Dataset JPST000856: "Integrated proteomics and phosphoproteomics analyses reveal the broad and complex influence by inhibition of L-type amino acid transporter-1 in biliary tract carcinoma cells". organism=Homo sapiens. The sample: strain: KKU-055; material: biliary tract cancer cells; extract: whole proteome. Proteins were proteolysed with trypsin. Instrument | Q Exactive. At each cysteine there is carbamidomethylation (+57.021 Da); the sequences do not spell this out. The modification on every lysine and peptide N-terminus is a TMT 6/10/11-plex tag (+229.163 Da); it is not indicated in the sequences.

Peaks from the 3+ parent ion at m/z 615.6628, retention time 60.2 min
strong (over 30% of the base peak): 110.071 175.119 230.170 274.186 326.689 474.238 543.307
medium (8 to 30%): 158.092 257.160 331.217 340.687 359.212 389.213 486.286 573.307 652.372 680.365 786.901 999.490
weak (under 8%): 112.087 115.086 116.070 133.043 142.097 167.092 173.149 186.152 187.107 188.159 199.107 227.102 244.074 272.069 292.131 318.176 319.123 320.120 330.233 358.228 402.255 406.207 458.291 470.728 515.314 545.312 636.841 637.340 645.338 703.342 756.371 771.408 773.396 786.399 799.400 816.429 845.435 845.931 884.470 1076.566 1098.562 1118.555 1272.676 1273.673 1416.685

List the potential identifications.
EDVPEQGKDDVR
Match probability: 0.99
Runners-up: none

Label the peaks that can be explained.
175.119	y1+
274.186	y2+
389.213	y3+
1272.676	y9+
636.841	y9++
359.212	b1+
474.238	b2+
573.307	b3+
799.400	b5+
786.399	b10++
158.092	y1-NH3+
257.160	y2-NH3+
331.217	a1+
545.312	a3+
771.408	a5+
199.107	internal PE-CO
227.102	internal PE
645.338	internal GKDD
884.470	internal PEQGKD
112.087	immonium R-NH3
230.170	cleaved tag
637.340	y9++ M+1
786.901	b10++ M+1
1273.673	y9+ M+1

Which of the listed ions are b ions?
b1, b2, b3, b5 and b10.